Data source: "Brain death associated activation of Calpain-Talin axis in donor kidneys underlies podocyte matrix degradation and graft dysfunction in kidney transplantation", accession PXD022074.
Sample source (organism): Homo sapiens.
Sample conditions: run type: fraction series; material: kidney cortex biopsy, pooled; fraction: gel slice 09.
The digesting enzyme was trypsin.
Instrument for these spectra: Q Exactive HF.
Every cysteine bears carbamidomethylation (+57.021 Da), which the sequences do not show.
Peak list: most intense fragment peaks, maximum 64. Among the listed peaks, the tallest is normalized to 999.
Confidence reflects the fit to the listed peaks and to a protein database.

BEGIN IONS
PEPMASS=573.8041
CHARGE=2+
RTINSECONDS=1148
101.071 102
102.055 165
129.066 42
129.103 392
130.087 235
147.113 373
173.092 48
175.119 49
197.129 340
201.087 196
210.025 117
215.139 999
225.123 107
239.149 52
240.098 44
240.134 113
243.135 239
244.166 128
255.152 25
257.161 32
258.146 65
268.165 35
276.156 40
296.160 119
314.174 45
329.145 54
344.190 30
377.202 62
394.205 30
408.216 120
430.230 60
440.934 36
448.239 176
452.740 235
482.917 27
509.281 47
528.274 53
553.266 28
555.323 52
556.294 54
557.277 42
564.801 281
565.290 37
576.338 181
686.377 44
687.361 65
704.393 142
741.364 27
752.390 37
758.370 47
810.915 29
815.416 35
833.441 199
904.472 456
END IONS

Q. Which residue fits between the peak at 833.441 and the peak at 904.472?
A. Observed 71.031, residue mass 71.037, matched to alanine (A).

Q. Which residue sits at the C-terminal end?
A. Lysine (K)

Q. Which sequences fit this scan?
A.
1. ELAEQKATEK, 0.99

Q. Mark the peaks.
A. a2 = 215.139; y8 = 904.472; y1-H2O = 129.103; y1 = 147.113; parent-H2O++ = 564.801; b2 = 243.135; y1-NH3 = 130.087; y8++ = 452.740; y7 = 833.441; int. AE = 201.087; y5 = 576.338; y4 = 448.239; a1 = 102.055; y6 = 704.393; y7-H2O++ = 408.216; b3-H2O = 296.160; b2-H2O = 225.123; imm(Q) = 101.071; y2-H2O = 258.146; y6-NH3 = 687.361; y3 = 377.202; y4-H2O = 430.230; int. AEQ = 329.145; int. AT = 173.092; y9++ = 509.281; b3 = 314.174; y6-H2O = 686.377; y2 = 276.156; b7-H2O = 752.390; parent-NH3++ = 565.290; y7-H2O = 815.416; int. QK = 257.161; y6-NH3++ = 344.190; b5-H2O = 553.266

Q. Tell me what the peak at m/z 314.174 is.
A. m/z 314.174 corresponds to b3, i.e. the first 3 residues (ELA), charge 1+.

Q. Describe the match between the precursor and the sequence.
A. Calc. m/z 573.8037, error +0.7 ppm.

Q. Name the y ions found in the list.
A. y1, y2, y3, y4, y5, y6, y7, y8 and y9.